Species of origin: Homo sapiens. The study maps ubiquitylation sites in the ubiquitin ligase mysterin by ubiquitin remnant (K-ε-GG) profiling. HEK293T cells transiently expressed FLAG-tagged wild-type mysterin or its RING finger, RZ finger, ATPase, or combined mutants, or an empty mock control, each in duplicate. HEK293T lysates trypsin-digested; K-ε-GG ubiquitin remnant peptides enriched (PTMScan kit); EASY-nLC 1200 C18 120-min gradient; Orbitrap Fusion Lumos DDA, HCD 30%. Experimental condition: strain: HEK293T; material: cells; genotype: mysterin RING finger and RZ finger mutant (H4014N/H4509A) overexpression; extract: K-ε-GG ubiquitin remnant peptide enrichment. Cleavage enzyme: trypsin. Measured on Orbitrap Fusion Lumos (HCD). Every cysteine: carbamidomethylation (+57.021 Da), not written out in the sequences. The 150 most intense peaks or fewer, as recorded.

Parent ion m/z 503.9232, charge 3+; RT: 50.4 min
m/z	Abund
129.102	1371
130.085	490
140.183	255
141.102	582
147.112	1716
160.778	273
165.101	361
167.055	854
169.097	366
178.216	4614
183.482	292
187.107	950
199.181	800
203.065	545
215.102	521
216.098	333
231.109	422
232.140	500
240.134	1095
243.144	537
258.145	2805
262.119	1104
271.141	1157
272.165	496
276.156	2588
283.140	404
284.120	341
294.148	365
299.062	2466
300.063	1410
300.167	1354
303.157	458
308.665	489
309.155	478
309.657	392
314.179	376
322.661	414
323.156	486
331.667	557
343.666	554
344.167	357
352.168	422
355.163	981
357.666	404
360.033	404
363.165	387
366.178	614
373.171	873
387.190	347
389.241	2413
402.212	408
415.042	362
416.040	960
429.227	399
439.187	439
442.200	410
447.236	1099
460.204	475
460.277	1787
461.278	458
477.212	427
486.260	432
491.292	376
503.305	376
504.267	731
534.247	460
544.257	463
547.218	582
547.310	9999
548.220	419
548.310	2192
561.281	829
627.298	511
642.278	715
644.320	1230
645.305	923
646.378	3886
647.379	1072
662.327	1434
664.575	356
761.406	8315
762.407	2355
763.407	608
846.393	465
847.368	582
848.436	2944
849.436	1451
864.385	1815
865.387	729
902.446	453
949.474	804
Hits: {"GK(gg)FNTSDVSAIEK": 0.99}
Mods: a diglycine remnant of ubiquitin on K2 | Matched intensity: 66% | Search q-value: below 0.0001 | Measured neutral mass: 1508.748 Da | Order not fixed by the main ion series: G1-K2
Peak identities:
129.102,y1-H2O
130.085,y1-NH3
147.112,y1
169.097,internal VS-H2O
187.107,internal VS
203.065,internal SD
215.102,internal DV
216.098,internal NT
258.145,y2-H2O
262.119,internal FN
276.156,y2
283.140,b2-NH3
300.167,b2
322.661,b5-H2O 2+
323.156,b5-NH3 2+
331.667,b5 2+
363.165,internal FNT
366.178,b6-H2O 2+
373.171,internal DVSA
389.241,y3
429.227,b3-H2O
447.236,b3
460.277,y4
461.278,y4 13C
544.257,b4-NH3
547.310,y5
548.310,y5 13C
561.281,b4
644.320,b5-H2O
645.305,b5-NH3
646.378,y6
647.379,y6 13C
662.327,b5
761.406,y7
762.407,y7 13C
763.407,y7 13C2
848.436,y8
849.436,y8 13C
864.385,b7
865.387,b7 13C